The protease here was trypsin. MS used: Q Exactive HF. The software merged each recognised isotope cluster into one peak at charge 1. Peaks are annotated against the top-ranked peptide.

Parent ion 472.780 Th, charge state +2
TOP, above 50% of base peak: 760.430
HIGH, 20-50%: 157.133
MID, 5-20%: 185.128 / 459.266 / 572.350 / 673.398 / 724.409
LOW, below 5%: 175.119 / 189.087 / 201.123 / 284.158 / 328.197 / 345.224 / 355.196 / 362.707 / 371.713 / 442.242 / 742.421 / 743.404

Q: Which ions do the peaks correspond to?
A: 175.119 is y1, 345.224 is y3, 459.266 is y4, 572.350 is y5, 673.398 is y6, 760.430 is y7, 185.128 is b2, 328.197 is y3-17, 442.242 is y4-17, 742.421 is y7-18, 743.404 is y7-17, 371.713 is y7-18^2, 355.196 is b4-18, 157.133 is a2, 189.087 is ST internal, 201.123 is IS internal

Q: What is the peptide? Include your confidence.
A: AISTLNGLR 99%

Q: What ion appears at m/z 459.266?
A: The ion y4 accounts for m/z 459.266: the last 4 residues (NGLR), charge 1+.

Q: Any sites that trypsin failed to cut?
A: No, none.